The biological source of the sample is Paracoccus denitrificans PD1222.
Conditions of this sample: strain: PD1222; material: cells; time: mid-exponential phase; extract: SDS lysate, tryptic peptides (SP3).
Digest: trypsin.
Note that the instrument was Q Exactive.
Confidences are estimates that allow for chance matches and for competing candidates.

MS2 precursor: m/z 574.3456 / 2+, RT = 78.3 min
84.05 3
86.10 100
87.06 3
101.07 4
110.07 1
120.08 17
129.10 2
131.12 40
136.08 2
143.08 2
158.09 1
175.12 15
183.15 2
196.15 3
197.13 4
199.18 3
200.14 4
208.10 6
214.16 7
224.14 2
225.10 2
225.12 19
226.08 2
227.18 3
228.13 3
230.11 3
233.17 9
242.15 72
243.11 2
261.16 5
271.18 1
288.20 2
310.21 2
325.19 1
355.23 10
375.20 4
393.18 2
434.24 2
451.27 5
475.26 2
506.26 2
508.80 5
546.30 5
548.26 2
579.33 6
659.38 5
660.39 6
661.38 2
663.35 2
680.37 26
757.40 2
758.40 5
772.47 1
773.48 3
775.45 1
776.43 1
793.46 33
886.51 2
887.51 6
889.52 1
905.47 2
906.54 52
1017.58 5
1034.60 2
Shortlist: {"LQILTQYIR": "very strong, 99%"}
Molecular formula: C53H90N14O14
Precursor error: +0.5 ppm
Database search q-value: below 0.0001
Source protein: Protein-export protein SecB (secB, A1B5S4)
Protein positions: 28-36
Protein's organism: Paracoccus denitrificans
Order taken from the database: none
Fragment matches: 84.05: immonium Q-NH3 | 86.10: immonium L/I | 101.07: immonium Q | 136.08: immonium Y | 158.09: y1-NH3 | 175.12: y1 | 199.18: internal IL-CO | 214.16: a2 | 224.14: b2-H2O | 225.12: b2-NH3 | 227.18: internal IL | 230.11: internal TQ | 242.15: b2 | 271.18: y2-NH3 | 288.20: y2 | 355.23: b3 | 393.18: internal TQY | 434.24: y3-NH3 | 451.27: y3 | 506.26: internal LTQY | 508.80: y8-H2O 2+ | 579.33: y4 | 663.35: y5-NH3 | 680.37: y5 | 775.45: y6-H2O | 776.43: y6-NH3 | 793.46: y6 | 889.52: y7-NH3 | 906.54: y7 | 1017.58: y8-NH3 | 1034.60: y8
Probably mixed in: FLNILATAQR (2+), giving 261.16: b2 | 375.20: b3 | 475.26: y4 | 546.30: y5 | 659.38: y6 | 772.47: y7 | 886.51: y8